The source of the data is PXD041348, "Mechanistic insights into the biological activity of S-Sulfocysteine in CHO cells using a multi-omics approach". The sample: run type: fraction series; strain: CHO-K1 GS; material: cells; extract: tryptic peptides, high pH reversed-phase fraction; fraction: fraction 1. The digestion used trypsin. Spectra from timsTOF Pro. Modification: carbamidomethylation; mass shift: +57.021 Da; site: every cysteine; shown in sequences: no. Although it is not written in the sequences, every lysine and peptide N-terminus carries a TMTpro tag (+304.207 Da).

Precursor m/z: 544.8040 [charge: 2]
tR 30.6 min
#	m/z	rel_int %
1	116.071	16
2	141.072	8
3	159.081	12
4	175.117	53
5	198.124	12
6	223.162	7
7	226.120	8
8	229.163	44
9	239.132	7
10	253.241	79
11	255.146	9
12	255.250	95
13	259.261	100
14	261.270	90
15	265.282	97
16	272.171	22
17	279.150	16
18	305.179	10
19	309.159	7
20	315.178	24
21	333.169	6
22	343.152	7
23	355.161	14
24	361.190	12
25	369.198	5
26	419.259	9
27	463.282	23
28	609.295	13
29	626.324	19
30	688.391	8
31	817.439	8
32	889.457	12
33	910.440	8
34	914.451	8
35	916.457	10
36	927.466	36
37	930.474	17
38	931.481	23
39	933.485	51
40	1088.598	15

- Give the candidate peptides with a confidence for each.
  GTPQEPR
Probability: 0.98

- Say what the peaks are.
  175.117 y1+; 255.146 y2-NH3+; 272.171 y2+; 463.282 b2+; 609.295 y5-NH3+; 626.324 y5+; 688.391 b4+; 817.439 b5+; 1088.598 p+

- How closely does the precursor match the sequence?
  The error is -1.1 ppm, given a calculated m/z of 544.8046.

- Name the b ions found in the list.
  b2, b4 and b5.

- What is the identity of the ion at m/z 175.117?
  mz=175.117; ion=y1+; description=the last residue (R), charge 1+

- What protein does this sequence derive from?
  Glutaredoxin-3 (Glrx3, A0A8C2MFP7), residues 154 to 160 (other genes whose proteins hold it: 1).